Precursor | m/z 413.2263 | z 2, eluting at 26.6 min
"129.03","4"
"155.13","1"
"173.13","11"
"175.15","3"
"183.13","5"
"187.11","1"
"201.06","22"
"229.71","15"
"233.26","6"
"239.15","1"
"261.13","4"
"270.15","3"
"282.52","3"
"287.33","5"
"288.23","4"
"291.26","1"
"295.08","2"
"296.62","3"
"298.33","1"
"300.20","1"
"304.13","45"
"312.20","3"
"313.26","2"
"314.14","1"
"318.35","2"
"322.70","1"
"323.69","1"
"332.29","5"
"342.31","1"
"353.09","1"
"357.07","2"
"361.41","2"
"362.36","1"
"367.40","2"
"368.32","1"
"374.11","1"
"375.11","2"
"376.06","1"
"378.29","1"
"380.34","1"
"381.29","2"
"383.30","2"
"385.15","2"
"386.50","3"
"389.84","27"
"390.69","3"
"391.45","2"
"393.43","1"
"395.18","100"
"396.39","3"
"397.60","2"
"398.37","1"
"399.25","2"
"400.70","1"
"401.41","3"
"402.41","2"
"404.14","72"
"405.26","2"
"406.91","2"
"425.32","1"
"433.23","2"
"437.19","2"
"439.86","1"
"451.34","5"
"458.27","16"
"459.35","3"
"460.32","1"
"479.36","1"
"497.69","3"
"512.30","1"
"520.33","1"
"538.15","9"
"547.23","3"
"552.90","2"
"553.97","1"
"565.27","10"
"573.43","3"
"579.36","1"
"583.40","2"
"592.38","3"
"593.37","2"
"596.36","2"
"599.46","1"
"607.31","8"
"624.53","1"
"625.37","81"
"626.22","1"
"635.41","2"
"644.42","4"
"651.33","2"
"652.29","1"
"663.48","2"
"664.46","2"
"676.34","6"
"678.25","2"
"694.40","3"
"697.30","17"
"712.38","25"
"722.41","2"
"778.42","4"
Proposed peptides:
1. ISSSYIR | high, 99%
Molecular formula: C36H60N10O12 | Precursor error: -1.4 ppm | Matched intensity: 38% | Bonds covered: 4 of 6 | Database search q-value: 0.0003 | Precursor neutral mass: 824.438 Da | Order not shown by the fragments: Y5-I6
Labelled peaks: 175.15 (y1); 451.34 (y3); 625.37 (y5); 712.38 (y6); 201.06 (b2); 607.31 (y5-H2O); 694.40 (y6-H2O); 183.13 (b2-H2O); 173.13 (a2); 538.15 (b5 or y4); 404.14 (prec-H2O^2); 626.22 (y5 M+1)

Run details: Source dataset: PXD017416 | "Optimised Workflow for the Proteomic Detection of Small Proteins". Sampled organism(s): Bacillus subtilis subsp. subtilis str. 168. Conditions of this sample: strain: 168 trp+; material: cells; extract: trypsin digest; method: LTQ Orbitrap Elite, CID. The digestion used trypsin. Peptides were fragmented with CID. MS2 resolution: low (0.5 m/z tolerance).